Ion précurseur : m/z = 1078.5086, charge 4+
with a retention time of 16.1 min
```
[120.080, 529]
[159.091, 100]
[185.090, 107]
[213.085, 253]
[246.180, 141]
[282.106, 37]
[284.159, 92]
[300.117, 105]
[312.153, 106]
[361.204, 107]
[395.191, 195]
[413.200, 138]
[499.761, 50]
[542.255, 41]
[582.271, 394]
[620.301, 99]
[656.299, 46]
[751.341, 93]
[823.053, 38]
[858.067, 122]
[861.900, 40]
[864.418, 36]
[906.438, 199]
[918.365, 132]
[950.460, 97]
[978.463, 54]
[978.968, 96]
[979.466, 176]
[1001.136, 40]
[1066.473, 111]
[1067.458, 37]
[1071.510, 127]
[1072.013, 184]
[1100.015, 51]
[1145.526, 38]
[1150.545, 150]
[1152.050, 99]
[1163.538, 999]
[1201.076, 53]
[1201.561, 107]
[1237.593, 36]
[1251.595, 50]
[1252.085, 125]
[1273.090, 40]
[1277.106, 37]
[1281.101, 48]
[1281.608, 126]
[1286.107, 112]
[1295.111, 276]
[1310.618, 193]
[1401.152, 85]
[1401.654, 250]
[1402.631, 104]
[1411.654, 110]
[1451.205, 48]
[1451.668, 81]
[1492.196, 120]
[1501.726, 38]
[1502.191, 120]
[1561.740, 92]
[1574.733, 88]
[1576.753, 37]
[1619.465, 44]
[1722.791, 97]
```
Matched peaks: 246.180 [y2]; 361.204 [y3]; 620.301 [y5]; 751.341 [y6]; 864.418 [y7]; 979.466 [y8]; 1066.473 [y9]; 1163.538 [y10]; 582.271 [y10++]; 1310.618 [y11]; 1411.654 [y12]; 1722.791 [y15]; 861.900 [y15++]; 499.761 [b8++]; 906.438 [b16++]; 978.463 [b18++]; 1071.510 [b19++]; 1100.015 [b20++]; 1150.545 [b21++]; 1201.076 [b22++]; 1251.595 [b23++]; 1295.111 [b24++]; 1401.152 [b26++]; 1001.136 [b28+++]; 1574.733 [b29++]; 1145.526 [y10-H2O]; 120.080 [b2-NH3++]; 1286.107 [b24-H2O++]; 1492.196 [b28-H2O++]; 185.090 [int PS]; 213.085 [int PD]; 282.106 [int SPD-H2O]; 300.117 [int SPD]; 312.153 [int PDV]; 413.200 [int PDVT]; 159.091 [immonium W]; 978.968 [b18++ 13C]; 1072.013 [b19++ 13C]; 1401.654 [b26++ 13C]
Hits: {"VRLPSRC(+57.02)EPPGTTC(+57.02)TVSGWGTTTSPDVTFPSDLMC(+57.02)VDVK": 0.99}
Molecular formula: C183H292N50O62S4 | Monoisotopic mass: 4310.0116 Da | Precursor error: -1.5 ppm | Backbone bonds with an ion: 20 of 38 | Organism: Homo sapiens | Measured neutral mass: 4310.005 Da | Order not shown by the fragments: V1-E8, P9-V16, S17-G18, P25-D26, C35-V36, V38-K39

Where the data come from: The sample was prepared from Homo sapiens. Peptides were produced with trypsin as the protease. Ion dissociation was performed by HCD.